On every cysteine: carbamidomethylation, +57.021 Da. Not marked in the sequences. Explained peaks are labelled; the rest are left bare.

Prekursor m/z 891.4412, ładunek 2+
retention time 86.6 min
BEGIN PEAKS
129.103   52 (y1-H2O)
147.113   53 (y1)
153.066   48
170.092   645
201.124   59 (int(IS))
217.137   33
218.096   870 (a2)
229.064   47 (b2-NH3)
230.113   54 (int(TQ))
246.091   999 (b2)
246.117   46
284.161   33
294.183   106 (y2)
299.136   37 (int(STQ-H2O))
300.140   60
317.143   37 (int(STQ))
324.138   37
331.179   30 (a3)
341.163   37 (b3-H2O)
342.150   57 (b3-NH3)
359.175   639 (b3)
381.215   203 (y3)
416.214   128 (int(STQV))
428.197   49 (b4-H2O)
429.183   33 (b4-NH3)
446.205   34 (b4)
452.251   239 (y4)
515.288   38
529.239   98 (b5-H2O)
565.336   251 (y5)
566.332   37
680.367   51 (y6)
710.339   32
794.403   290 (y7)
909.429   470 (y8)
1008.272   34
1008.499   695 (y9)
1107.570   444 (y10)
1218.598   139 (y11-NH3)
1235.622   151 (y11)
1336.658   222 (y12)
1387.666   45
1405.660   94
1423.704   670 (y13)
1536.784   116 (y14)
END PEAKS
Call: NMISTQVVDNDLASFK, probability 99%
Modified residues: none
Molecular formula: C76H124N20O27S
Theoretical neutral mass: 1780.8665 Da
Intensity explained: 86%
From protein: ATP-binding cassette domain-containing protein (IGS65_001580, A0AAX1K491)
Taxon: Streptococcus mutans

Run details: Species sampled: Streptococcus mutans serotype C. Conditions of this sample: material: cytoplasmic membrane; medium: Terleckyj defined medium; genotype: sfp deletion. Digestion was done with trypsin. Source instrument: Q Exactive HF.